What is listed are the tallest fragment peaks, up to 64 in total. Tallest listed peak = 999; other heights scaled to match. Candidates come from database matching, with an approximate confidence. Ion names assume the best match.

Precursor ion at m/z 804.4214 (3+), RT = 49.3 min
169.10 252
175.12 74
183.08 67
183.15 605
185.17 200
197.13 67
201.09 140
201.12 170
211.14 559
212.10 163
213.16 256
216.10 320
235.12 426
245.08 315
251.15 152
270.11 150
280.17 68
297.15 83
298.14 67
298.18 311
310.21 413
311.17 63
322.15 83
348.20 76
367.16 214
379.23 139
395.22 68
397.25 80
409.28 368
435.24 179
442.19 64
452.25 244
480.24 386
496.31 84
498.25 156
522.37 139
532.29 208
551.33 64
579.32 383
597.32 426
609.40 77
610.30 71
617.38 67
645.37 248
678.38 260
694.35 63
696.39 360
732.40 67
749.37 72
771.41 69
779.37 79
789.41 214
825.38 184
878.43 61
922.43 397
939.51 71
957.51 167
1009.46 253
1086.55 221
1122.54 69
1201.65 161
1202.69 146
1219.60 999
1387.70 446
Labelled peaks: internal-PA = 169.10 | b2-18 = 183.08 | internal-PL-28 = 183.15 | internal-LV-28 = 185.17 | b2 = 201.09 | internal-IS = 201.12 | internal-PL = 211.14 | internal-LV = 213.16 | internal-SQ = 216.10 | internal-PH = 235.12 | y2-18 = 245.08 | internal-HL = 251.15 | b3-18 = 270.11 | internal-SPL-18 = 280.17 | internal-QPA = 297.15 | internal-SPL = 298.18 | internal-PLV = 310.21 | internal-SPH = 322.15 | internal-PHL = 348.20 | b4-18 = 367.16 | internal-PAPI = 379.23 | internal-SPLV = 397.25 | internal-PLVV = 409.28 | internal-ISPH = 435.24 | b5-18 = 480.24 | b5 = 498.25 | internal-PLVVI = 522.37 | internal-PISPH = 532.29 | b6-18 = 579.32 | b6 = 597.32 | internal-PLVVIS = 609.40 | y12(2+) = 610.30 | internal-PISPHL = 645.37 | b7-18 = 678.38 | y14(2+) = 694.35 | b7 = 696.39 | y15-18(2+) = 749.37 | y8 = 825.38 | y9 = 922.43 | y19(2+) = 957.51 | y10 = 1009.46 | y11 = 1122.54 | y12 = 1219.60 | y14 = 1387.70
Top hit: EASPLVVISQPAPISPHLSGPAED
Match probability: 0.90
Calculated monoisotopic mass: 2410.2380 Da; Mass error: +1.8 ppm; Bond coverage: 10 of 23; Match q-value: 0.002; Protein match: Calcium-binding and coiled-coil domain-containing protein 1 (CALCOCO1, Q9P1Z2); Residues: 569-592; Observed mass: 2410.242 Da; Cleavage: one end was not made by the enzyme; Order not fixed by the main ion series: E1-A2, S3-L5, I8-Q10, P11-A12, H17-D24

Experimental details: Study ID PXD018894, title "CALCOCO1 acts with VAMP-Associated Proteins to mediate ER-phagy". The sample analysed here came from Homo sapiens. Conditions of this sample: strain: Flp-In T-REx HEK293; material: cell lysate; genotype: stable expression of EGFP-CALCOCO1; treatment: bait: EGFP-CALCOCO1; extract: GFP immunoprecipitate. Protease: trypsin. Peptides were fragmented with HCD and the spectra were recorded on Q Exactive.